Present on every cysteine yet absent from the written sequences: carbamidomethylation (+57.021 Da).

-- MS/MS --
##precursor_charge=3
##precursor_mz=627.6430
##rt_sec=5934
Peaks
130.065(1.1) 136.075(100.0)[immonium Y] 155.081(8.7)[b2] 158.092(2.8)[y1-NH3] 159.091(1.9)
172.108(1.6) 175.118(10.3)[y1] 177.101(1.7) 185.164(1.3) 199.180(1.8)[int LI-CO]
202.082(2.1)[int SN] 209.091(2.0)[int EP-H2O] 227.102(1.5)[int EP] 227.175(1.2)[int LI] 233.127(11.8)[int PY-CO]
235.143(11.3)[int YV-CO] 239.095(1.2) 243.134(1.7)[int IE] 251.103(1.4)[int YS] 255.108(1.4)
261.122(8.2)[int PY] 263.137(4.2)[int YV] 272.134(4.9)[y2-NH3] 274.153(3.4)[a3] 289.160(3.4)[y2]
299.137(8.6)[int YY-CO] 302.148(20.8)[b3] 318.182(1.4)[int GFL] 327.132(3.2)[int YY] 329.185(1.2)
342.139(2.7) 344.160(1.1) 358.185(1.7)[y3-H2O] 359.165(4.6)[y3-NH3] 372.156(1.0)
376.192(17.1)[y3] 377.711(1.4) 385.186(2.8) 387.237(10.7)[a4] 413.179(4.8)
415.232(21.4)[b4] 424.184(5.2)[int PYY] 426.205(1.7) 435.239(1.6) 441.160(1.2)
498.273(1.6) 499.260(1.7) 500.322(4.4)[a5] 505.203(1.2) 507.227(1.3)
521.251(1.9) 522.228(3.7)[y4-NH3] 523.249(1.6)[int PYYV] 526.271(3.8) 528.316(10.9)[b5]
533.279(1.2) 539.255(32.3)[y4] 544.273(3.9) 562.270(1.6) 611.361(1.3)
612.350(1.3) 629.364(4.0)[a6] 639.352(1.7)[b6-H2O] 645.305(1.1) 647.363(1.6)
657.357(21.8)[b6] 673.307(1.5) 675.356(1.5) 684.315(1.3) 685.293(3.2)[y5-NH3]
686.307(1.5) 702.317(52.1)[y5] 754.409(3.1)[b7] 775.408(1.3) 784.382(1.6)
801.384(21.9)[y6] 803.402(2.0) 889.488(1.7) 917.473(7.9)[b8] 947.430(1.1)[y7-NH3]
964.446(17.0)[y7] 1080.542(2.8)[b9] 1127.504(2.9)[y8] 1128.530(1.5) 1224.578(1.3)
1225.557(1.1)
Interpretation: PGFLIEPYYVYYSNR, 99%
Modified residues: none | Error: -3.9 ppm | Share of listed intensity explained: 87% | Bond coverage: 13 of 14 | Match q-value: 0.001 | Taxon: Nitrospira moscoviensis | Termini: one end was not made by the enzyme | Residues whose order the peaks leave open: P1-G2

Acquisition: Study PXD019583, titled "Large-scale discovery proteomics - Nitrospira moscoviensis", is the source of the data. Species of origin: Nitrospira moscoviensis. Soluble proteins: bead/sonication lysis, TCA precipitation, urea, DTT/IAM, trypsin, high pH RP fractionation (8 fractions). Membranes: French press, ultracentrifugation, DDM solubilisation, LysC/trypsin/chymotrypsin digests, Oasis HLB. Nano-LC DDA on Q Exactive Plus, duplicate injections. The sample: run type: fraction series; strain: M-1; genome: NZ_CP011801.1; material: cells; medium: NOB mineral salts medium with nitrite; setting: membrane bioreactor, steady state; extract: soluble protein fraction, high pH reversed-phase fractionated; fraction: high pH fraction 6. Digestion of the proteins employed trypsin.